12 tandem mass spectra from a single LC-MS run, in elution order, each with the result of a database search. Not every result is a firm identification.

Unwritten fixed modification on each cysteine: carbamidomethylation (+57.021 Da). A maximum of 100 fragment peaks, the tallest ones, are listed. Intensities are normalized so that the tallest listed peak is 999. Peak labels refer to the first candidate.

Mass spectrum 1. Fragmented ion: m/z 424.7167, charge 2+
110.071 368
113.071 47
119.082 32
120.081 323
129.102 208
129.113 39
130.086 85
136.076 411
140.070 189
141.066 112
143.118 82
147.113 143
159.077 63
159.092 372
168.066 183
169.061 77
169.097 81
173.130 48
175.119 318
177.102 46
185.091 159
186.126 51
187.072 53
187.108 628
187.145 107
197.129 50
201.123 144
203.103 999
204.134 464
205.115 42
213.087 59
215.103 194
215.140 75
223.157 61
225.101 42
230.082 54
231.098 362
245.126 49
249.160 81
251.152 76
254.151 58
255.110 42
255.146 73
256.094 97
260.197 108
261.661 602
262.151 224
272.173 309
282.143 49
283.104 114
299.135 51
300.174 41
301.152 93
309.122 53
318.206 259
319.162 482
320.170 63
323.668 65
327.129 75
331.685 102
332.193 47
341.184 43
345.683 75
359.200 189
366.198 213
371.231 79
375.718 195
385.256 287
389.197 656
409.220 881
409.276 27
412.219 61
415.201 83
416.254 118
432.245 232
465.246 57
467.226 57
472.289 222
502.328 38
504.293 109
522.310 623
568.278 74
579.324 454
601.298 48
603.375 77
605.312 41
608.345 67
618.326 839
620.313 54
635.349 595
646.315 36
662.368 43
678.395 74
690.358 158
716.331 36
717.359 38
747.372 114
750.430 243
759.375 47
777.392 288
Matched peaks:
y1 +R: 175.119
y2 +S: 262.151
y3 +F: 409.220
y4 +L: 522.310
y4²⁺: 261.661
y5 +G: 579.324
y6 +T[Dehydrated]: 662.368
y6²⁺: 331.685
y7 +D: 777.392
y7²⁺: 389.197
b2 +AD: 187.072
b4 +T[Dehydrated]G: 327.129
y2-NH3: 245.126
y4-H2O: 504.293
y7-H2O: 759.375
b2-H2O: 169.061
b4-H2O: 309.122
a2: 159.077
a4: 299.135
int T[Dehydrated]GL: 254.151
int DT[Dehydrated]G: 256.094
imm(F): 120.081
imm(R): 129.113
Top candidate: ADT[Dehydrated]GLFSR (confidence 85%); else something unlisted (confidence 15%)

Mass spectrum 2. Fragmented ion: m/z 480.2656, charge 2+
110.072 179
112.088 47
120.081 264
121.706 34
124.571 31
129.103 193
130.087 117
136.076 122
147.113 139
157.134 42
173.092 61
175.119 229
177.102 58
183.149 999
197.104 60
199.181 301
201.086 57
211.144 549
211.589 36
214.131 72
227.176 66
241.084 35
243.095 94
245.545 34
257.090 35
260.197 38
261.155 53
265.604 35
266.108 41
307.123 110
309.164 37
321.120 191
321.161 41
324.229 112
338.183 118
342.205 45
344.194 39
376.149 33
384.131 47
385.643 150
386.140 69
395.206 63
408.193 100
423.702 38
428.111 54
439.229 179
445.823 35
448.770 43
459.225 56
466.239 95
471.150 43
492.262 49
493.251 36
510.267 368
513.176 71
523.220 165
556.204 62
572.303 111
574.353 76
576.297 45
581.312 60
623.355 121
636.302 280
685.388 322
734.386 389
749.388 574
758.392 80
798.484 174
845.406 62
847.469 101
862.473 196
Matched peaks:
y1 +K: 147.113
y2 +N: 261.155
y3 +M[Oxidation]: 408.193
y4 +D: 523.220
y5 +I: 636.302
y6 +L: 749.388
y7 +L: 862.473
b2 +PL: 211.144
b3 +L: 324.229
y1-H2O: 129.103
y1-NH3: 130.087
y3-CH4SO: 344.194
y5-CH4SO: 572.303
y6-CH4SO: 685.388
a2: 183.149
int LID: 342.205
Top candidate: PLLIDM[Oxidation]NK (confidence 99%)

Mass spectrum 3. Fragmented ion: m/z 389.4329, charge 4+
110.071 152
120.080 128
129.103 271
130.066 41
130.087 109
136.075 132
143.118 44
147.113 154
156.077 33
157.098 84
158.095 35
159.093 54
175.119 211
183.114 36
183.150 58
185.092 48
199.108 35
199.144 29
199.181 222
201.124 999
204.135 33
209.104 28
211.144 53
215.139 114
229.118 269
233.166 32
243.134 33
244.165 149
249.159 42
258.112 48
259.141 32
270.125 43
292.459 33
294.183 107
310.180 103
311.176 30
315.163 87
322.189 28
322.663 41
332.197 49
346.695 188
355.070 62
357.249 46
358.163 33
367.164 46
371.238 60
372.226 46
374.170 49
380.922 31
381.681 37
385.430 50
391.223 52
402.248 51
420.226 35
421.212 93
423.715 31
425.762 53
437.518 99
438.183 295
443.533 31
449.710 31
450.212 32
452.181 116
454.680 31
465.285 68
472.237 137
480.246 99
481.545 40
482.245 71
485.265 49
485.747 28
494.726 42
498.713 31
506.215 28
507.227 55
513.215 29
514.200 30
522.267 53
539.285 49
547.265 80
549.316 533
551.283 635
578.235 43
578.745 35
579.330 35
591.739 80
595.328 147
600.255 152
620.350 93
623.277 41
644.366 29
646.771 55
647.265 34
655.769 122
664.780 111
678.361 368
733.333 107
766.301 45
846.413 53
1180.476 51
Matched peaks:
y1 +K: 147.113
y2 +Y: 310.180
y4 +TQ: 539.285
y8²⁺: 507.227
y10²⁺ +GE: 600.255
y11²⁺ +E: 664.780
b7: 766.301
b8²⁺ +H: 452.181
b11²⁺ +LTQ: 623.277
y1-H2O: 129.103
y1-NH3: 130.087
y3-H2O: 420.226
y3-NH3: 421.212
y8-NH3²⁺: 498.713
y10-NH3²⁺: 591.739
y11-H2O²⁺: 655.769
a2: 199.181
imm(H): 110.071
imm(Y): 136.075
Top candidate: LLEGEDAHLTQYK, carrying a calcium ion in place of two protons (+37.947 Da) at an undetermined site (confidence 90%)

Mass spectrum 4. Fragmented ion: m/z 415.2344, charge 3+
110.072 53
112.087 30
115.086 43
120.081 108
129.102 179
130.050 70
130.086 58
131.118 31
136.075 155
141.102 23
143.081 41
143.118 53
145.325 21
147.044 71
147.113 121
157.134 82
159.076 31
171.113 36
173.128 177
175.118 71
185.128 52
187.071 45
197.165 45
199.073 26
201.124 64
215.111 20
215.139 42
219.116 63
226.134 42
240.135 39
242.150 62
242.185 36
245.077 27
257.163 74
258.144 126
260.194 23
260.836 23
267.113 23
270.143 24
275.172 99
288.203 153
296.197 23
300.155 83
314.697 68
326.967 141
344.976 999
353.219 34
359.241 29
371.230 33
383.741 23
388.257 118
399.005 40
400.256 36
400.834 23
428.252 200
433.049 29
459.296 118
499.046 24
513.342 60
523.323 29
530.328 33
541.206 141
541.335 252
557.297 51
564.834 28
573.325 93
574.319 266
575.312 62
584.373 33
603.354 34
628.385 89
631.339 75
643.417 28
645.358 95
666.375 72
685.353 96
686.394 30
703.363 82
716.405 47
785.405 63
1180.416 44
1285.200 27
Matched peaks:
y1 +K: 147.113
y2 +Q: 275.172
y3 +L: 388.257
y4 +A: 459.296
y5 +D: 574.319
y6 +E: 703.363
b2 +KL: 242.185
b3 +E: 371.230
b4 +G: 428.252
b5 +L: 541.335
b7 +ED: 785.405
y1-H2O: 129.102
y1-NH3: 130.086
y2-H2O: 257.163
y2-NH3: 258.144
y5-NH3: 557.297
y6-H2O: 685.353
b3-H2O: 353.219
b5-H2O: 523.323
a4: 400.256
a5: 513.342
int LEG: 300.155
Top candidate: KLEGLEDALQK (confidence 99%)

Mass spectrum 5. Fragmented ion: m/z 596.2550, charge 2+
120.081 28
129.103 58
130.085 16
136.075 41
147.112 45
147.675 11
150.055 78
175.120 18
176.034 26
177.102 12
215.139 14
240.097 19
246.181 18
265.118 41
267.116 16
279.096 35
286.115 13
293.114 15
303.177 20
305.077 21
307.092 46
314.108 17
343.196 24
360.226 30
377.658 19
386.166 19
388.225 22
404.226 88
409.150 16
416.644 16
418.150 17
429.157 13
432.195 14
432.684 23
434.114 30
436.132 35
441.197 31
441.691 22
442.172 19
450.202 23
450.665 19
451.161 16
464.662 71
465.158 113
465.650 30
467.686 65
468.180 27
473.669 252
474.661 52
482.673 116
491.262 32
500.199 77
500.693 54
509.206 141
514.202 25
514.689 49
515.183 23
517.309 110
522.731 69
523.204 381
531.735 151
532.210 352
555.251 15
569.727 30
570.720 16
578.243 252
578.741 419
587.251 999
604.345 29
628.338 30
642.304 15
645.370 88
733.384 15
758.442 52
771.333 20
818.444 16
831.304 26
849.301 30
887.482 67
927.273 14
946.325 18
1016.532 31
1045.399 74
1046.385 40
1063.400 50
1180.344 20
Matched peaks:
y1 +K: 147.112
y2 +V: 246.181
y3 +N: 360.226
y4 +M: 491.262
y5 +L: 604.345
y6 +E[Cation:Ca]: 771.333
y6²⁺: 386.166
y7²⁺ +Q: 450.202
y8²⁺ +Y: 531.735
b2 +EY: 293.114
b7: 946.325
b8 +V: 1045.399
y1-H2O: 129.103
y1-NH3: 130.085
y3-NH3: 343.196
y6-NH3²⁺: 377.658
y7-H2O²⁺: 441.197
y7-NH3²⁺: 441.691
y8-H2O²⁺: 522.731
a2: 265.118
precursor-H2O²⁺: 587.251
imm(Y): 136.075
Top candidate: EYQELMNVK, carrying a calcium ion in place of two protons (+37.947 Da) at an undetermined site (confidence 75%); else something unlisted (confidence 25%)

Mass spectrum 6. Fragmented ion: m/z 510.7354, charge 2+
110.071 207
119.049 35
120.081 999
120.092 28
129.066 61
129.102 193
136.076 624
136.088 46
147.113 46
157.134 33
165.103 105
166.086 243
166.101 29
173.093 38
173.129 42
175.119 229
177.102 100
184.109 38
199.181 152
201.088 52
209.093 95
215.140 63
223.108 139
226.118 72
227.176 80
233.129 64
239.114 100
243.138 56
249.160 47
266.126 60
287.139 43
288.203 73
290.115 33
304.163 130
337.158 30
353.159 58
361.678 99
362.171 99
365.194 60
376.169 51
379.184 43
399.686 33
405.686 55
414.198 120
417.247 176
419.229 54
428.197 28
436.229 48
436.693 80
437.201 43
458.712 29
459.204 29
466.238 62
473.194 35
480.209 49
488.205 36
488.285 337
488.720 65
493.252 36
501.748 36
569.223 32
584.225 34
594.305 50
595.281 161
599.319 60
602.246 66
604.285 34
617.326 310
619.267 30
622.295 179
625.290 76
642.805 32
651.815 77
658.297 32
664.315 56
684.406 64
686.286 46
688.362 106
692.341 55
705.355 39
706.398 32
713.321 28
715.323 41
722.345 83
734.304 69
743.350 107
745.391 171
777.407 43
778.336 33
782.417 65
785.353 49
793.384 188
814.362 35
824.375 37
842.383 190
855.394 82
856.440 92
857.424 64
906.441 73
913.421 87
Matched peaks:
y1 +F: 166.086
y2 +G: 223.108
y4 +LT[Dehydrated]: 419.229
y7 +DDE: 778.336
b4: 473.194
b5 +E: 602.246
b6 +L: 715.323
b7²⁺ +T[Dehydrated]: 399.686
b8 +G: 855.394
b8²⁺: 428.197
b2-NH3: 226.118
b5-H2O: 584.225
imm(F): 120.081
Top candidate: NKDDELT[Dehydrated]GF (confidence 60%); else something unlisted (confidence 40%)

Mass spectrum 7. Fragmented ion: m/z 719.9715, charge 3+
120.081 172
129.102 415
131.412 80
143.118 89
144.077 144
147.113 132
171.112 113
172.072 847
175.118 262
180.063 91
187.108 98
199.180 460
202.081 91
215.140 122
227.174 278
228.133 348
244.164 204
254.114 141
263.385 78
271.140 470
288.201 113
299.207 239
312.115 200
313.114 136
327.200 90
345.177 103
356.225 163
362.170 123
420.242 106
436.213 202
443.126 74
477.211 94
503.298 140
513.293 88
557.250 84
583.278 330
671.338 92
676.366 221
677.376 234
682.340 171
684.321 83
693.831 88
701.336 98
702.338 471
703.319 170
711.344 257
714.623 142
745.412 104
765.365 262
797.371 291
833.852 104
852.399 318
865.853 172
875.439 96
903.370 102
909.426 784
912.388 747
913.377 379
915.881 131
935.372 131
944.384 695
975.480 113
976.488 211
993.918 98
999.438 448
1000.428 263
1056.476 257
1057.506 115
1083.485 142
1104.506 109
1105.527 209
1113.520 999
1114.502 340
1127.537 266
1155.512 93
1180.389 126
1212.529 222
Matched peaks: no assignments
Top candidate: unidentified

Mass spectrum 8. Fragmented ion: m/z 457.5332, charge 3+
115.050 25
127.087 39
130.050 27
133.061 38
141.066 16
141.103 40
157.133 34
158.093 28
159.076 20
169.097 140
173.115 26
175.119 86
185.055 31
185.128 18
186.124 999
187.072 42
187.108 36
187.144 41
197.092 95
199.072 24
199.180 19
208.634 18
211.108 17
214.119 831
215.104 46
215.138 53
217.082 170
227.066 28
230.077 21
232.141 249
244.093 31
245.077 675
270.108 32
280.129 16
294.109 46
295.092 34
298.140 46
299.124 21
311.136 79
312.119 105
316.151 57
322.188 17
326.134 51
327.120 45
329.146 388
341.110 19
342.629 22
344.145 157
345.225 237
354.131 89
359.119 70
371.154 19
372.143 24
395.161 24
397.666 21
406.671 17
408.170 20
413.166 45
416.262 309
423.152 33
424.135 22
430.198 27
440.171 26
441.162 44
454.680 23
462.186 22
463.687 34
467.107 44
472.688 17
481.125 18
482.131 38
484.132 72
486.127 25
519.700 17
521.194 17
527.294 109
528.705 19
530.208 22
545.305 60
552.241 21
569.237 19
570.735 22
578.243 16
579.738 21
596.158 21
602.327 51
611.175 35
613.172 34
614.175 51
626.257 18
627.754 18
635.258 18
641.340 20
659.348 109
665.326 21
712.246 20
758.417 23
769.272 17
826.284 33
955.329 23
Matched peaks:
y1 +R: 175.119
y2 +G: 232.141
y3 +L: 345.225
y3²⁺: 173.115
y4 +A: 416.262
y4²⁺: 208.634
y5 +E: 545.305
y6 +G: 602.327
y7 +G: 659.348
b8: 826.284
b9 +E: 955.329
y1-NH3: 158.093
y5-H2O: 527.294
y7-H2O: 641.340
Top candidate: MNVEEAGGEALGR + a potassium ion in place of a proton (+37.956 Da) (site open) (confidence 90%)

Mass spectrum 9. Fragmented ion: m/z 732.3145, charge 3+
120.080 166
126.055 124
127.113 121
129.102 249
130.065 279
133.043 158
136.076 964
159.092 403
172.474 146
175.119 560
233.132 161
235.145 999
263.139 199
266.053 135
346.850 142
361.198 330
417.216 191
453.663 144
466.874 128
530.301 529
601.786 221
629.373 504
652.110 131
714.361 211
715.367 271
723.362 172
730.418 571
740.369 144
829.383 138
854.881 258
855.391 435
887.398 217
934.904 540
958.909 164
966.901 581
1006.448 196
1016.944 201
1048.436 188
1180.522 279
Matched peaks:
y1 +R: 175.119
y3 +QN: 417.216
y4 +I: 530.301
y5 +V: 629.373
y6 +T: 730.418
y14²⁺: 829.383
y16²⁺ +CD: 966.901
y17²⁺ +Y: 1048.436
b2 +VY: 263.139
y16-CH4SO²⁺: 934.904
a2: 235.145
imm(C(cam)): 133.043
imm(Y): 136.076
imm(W): 159.092
Top candidate: VYCDM[Oxidation]NTENGGWTVIQNR + a sodium ion in place of a proton (+21.982 Da) (site open) (confidence 30%); else VYCDMNTENGGW[Oxidation]TVIQNR with a sodium ion in place of a proton (+21.982 Da) (unlocalised) (confidence 10%); else something unlisted (confidence 60%)

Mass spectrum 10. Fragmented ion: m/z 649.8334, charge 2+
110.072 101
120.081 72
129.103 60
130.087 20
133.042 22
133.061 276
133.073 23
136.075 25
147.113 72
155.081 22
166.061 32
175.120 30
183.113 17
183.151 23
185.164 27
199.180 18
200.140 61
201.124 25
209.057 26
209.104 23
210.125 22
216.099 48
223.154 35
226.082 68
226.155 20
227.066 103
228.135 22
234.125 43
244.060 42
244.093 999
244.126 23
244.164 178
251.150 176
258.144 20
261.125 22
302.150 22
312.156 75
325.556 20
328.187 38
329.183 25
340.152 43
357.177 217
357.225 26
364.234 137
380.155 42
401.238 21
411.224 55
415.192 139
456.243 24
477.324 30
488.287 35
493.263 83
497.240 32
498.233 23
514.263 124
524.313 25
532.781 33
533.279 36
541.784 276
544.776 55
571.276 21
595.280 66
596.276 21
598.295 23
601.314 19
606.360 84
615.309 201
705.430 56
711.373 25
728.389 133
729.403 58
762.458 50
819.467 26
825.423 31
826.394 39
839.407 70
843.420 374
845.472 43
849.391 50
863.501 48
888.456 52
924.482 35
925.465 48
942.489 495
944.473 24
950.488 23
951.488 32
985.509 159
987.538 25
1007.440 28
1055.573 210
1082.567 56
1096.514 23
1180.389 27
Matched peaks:
y1 +K: 147.113
y2 +N[Ammonia-loss]: 244.126
y4 +GN: 415.192
y5 +V: 514.263
y6 +T: 615.309
y7 +L: 728.389
y8 +D: 843.420
y9 +V: 942.489
y10 +I: 1055.573
b2 +DQ: 244.093
b3 +I: 357.177
b4 +V: 456.243
b5 +D: 571.276
y1-H2O: 129.103
y1-NH3: 130.087
y5-NH3: 497.240
y7-NH3: 711.373
y8-H2O: 825.423
y8-NH3: 826.394
y9-NH3: 925.465
b2-H2O: 226.082
b2-NH3: 227.066
b3-NH3: 340.152
b9-NH3: 924.482
a2: 216.099
a3: 329.183
int TV-H2O: 183.113
int TV: 201.124
int TVG: 258.144
int IVD: 328.187
Top candidate: DQIVDLTVGNN[Ammonia-loss]K (confidence 45%); else DQIVDLTVGN[Ammonia-loss]NK (confidence 30%); else something unlisted (confidence 25%)

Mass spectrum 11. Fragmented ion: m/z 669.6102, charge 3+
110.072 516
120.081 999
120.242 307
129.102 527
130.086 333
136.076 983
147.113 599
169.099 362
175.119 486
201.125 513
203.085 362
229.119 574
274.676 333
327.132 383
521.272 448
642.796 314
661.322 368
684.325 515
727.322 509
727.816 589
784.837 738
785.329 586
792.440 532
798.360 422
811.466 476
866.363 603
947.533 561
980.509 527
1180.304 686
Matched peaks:
y1 +R: 175.119
y5: 521.272
y6 +Y: 684.325
y7 +N: 798.360
y13²⁺: 727.322
y14²⁺ +D: 784.837
y15²⁺ +Y: 866.363
imm(Y): 136.076
Top candidate: GSMYDGLADNYNYGTTSR with a sodium ion in place of a proton (+21.982 Da) (unlocalised) (confidence 40%); else something unlisted (confidence 60%)

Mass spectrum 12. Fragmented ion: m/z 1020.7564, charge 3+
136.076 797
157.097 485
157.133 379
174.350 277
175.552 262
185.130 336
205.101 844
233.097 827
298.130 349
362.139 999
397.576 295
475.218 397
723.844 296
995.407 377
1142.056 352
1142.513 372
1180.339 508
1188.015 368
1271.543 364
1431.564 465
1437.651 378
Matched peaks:
y7: 995.407
y9 +YL: 1271.543
y10 +C: 1431.564
b2 +TM: 233.097
b3 +E: 362.139
b4 +L: 475.218
a2: 205.101
imm(Y): 136.076
Top candidate: TMELFCQTDQTCICYLCM[Oxidation]FQEHK as its M+1 isotope (confidence 85%); else something unlisted (confidence 15%)

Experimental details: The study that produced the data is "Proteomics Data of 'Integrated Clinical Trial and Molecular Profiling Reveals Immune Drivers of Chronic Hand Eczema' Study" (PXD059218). Source species: Homo sapiens. This study profiled chronic hand eczema patients and ran a placebo-controlled trial of dupilumab over 16 weeks. Shotgun proteomics was done on lesional skin biopsies at baseline and week 16, and on serum from patients and healthy donors. Conditions of this sample: material: skin. Peptides were produced with trypsin as the protease. Which instrument and fragmentation? Orbitrap Exploris 480 and HCD.